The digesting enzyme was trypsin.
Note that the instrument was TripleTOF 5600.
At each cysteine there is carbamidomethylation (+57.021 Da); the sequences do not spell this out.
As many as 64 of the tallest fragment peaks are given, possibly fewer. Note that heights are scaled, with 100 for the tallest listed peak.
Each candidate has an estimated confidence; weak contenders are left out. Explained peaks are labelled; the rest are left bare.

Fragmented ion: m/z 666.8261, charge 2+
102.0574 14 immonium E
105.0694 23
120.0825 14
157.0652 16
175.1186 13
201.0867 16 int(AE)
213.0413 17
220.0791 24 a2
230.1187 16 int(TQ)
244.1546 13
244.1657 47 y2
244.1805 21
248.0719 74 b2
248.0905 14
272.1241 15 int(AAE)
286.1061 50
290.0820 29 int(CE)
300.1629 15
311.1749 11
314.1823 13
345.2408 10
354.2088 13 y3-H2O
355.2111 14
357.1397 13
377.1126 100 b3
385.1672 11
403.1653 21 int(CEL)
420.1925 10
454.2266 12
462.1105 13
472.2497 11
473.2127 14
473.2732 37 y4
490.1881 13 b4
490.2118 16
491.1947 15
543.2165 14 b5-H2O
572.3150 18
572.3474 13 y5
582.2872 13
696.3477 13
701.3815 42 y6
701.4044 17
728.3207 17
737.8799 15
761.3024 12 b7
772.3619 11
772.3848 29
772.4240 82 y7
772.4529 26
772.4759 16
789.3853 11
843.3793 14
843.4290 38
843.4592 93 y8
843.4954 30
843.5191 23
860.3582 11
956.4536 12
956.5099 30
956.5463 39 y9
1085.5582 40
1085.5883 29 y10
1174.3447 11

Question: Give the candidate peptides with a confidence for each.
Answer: SCELAAEVTQPK 0.99

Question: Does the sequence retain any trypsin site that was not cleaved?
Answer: Missed cleavages: none.